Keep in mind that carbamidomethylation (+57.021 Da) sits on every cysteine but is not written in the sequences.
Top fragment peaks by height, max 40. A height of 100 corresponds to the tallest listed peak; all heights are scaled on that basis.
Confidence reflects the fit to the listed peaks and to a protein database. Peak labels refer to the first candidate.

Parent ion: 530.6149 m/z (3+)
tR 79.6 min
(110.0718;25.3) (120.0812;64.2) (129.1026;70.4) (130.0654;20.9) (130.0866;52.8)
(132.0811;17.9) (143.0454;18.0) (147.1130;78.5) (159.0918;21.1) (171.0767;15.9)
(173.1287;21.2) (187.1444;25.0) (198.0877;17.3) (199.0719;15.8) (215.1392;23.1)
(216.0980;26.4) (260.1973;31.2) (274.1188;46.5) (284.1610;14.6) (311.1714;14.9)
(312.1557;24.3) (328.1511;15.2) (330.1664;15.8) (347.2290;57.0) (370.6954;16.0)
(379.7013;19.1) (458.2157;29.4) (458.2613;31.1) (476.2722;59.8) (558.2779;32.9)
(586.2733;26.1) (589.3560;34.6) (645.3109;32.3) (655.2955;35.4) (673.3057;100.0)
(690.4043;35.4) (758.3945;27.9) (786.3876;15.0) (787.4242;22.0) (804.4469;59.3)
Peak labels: 147.1130 (y1), 260.1973 (y2), 347.2290 (y3), 476.2722 (y4), 589.3560 (y5), 690.4043 (y6), 804.4469 (y7), 458.2157 (b3), 586.2733 (b4), 673.3057 (b5), 786.3876 (b6), 129.1026 (y1-H2O), 130.0866 (y1-NH3), 458.2613 (y4-H2O), 787.4242 (y7-NH3), 655.2955 (b5-H2O), 328.1511 (b5-H2O 2+), 274.1188 (a2), 558.2779 (a4), 645.3109 (a5), 758.3945 (a6), 187.1444 (internal TI-CO), 198.0877 (internal QS-H2O), 215.1392 (internal TI), 216.0980 (internal QS), 312.1557 (internal IES-H2O), 330.1664 (internal IES), 159.0918 (immonium W)
Proposed peptides:
1. DWRQSINTIESLK | almost certain, 99%
Mods: none
Calculated mass: 1588.8209 Da
Error: +1.2 ppm
Explained intensity: 80%
Cleavages seen: 10 of 12
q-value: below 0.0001
Protein match: Exocyst complex component 3 (Exoc3, Q6KAR6)
Location: 95-107

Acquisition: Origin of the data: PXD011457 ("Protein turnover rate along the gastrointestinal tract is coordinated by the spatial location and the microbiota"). Organism of origin: Mus musculus. The sample: fraction: SAX fraction pH 3. Proteins were digested with trypsin. MS2 fragmentation method: HCD.